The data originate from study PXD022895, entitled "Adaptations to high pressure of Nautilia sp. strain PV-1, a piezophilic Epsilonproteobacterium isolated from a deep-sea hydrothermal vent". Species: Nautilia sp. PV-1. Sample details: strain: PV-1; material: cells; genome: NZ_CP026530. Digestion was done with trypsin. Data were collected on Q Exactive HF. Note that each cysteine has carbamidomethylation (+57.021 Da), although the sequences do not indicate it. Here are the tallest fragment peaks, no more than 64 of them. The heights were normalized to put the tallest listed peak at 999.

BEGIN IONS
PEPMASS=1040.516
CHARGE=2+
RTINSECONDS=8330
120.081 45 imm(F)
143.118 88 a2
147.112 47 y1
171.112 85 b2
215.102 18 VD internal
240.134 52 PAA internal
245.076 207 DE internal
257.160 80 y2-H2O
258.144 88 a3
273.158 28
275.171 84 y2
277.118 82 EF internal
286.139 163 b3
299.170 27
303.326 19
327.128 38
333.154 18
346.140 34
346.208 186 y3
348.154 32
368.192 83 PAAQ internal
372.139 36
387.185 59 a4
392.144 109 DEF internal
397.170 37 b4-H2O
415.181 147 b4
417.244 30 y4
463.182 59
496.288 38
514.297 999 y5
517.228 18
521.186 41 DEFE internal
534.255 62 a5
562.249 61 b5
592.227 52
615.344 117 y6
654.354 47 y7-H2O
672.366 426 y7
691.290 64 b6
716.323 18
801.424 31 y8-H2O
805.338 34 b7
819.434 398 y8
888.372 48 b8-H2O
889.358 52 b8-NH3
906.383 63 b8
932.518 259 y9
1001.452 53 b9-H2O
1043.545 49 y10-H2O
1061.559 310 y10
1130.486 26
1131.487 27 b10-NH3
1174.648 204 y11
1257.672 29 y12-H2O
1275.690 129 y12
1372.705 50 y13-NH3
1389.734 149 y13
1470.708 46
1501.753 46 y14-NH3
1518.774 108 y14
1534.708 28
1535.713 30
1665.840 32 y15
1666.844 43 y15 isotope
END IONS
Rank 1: AVDEFENTIELFGTPAAQK (confident)
Modified residues: none
Calculated mass: 2079.0161 Da
Share of listed intensity explained: 91%
Backbone bonds with an ion: 17 of 18
Neutral mass: 2079.017 Da
Stretches of unproven order: A1-V2